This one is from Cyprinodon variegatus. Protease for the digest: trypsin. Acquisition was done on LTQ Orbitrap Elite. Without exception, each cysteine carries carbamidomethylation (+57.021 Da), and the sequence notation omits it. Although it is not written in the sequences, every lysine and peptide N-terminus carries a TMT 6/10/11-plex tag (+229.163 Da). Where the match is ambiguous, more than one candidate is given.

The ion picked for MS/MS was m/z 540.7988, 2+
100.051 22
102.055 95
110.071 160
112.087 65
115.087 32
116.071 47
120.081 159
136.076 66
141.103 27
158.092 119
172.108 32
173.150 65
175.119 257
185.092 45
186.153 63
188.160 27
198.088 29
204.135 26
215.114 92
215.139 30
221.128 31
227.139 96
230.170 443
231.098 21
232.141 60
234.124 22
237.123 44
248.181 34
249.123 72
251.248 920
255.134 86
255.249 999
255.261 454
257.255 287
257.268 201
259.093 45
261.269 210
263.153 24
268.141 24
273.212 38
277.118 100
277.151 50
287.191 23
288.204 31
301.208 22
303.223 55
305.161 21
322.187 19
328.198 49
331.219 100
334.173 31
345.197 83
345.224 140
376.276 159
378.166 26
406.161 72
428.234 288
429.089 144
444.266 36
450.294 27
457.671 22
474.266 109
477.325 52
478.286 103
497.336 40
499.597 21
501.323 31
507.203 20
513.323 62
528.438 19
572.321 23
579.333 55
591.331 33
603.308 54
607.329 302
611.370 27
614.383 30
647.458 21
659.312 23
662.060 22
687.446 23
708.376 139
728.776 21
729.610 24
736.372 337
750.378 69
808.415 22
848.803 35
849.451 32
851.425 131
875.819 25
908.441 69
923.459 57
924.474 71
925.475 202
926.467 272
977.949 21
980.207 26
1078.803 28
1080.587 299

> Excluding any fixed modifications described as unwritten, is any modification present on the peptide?
No modifications to list.

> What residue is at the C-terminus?
Arginine [R].

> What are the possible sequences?
TFEELGR
Match probability: 99%

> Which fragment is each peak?
102.055: imm E
112.087: imm R-NH3
120.081: imm F
158.092: y1-NH3
175.119: y1
215.114: y2-NH3
230.170: tag ion
232.141: y2
303.223: a1
328.198: y3-NH3
331.219: b1
345.224: y3
406.161: internal FEE
450.294: a2
474.266: y4
478.286: b2
579.333: a3
603.308: y5
607.329: b3
708.376: a4
736.372: b4
750.378: y6
849.451: b5
1080.587: prec

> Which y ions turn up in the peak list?
y1, y2, y3, y4, y5 and y6.

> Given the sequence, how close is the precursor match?
We calculate m/z 540.7980, so the error is +1.5 ppm.

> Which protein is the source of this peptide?
Beta-carotene oxygenase 2b (A0A3Q2DQI5), residues 533 to 539 (other genes whose proteins hold it: 5).